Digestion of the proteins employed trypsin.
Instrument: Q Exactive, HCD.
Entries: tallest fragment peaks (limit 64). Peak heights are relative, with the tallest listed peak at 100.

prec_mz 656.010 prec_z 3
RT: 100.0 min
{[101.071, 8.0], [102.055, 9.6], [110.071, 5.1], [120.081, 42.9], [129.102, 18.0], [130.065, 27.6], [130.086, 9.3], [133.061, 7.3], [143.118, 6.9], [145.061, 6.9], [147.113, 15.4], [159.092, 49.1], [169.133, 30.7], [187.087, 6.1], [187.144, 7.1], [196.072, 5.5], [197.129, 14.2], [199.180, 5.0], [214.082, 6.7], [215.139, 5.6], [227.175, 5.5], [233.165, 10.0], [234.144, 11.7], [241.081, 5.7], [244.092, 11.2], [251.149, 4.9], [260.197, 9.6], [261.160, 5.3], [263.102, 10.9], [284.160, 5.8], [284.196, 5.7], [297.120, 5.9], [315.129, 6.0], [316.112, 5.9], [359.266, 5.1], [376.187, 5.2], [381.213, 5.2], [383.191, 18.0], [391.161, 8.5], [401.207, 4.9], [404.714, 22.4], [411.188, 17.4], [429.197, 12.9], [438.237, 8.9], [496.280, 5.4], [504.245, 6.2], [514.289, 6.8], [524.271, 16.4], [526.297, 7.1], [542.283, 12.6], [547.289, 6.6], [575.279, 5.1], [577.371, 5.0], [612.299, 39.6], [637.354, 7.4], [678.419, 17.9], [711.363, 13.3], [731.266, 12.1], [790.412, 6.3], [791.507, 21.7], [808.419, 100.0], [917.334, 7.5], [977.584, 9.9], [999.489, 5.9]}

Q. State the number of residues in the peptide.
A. 18 residues in total.

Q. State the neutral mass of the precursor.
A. The neutral mass is 1965.008 Da, from (m/z − 1.00728) × 3.

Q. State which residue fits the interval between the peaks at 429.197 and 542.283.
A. The observed gap, 113.086, agrees with the residue mass of leucine or isoleucine (L/I), 113.084.

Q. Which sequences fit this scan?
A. EEGLILFDQIPVSSGFSK, 99%

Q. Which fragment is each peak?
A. y8 at 808.419; immonium F at 120.081; y6 at 612.299; int(PV-CO) at 169.133; y8++ at 404.714; y1-H2O at 129.102; b4-H2O at 411.188; b5-H2O at 524.271; y1 at 147.113; int(PV) at 197.129; y7 at 711.363; b4 at 429.197; b5 at 542.283; y2 at 234.144; int(DQ) at 244.092; int(FD) at 263.102; int(LF-CO) at 233.165; a1 at 102.055; y1-NH3 at 130.086; y4 at 438.237; int(FDQ) at 391.161; immonium Q at 101.071; b6-H2O at 637.354; a5 at 514.289; y8-H2O at 790.412; int(LFDQ) at 504.245; b3 at 316.112; int(PVS) at 284.160; int(GLI) at 284.196; b2-H2O at 241.081; int(LI) at 227.175; int(LF) at 261.160; int(LFD) at 376.187; y3 at 381.213; int(PVSSGF) at 575.279; int(LI-CO) at 199.180
Likely also present: GSSTWLTAFVLK (2+), giving b2 at 145.061; y2 at 260.197; y3 at 359.266; y5 at 577.371; y6 at 678.419; y7 at 791.507; y8 at 977.584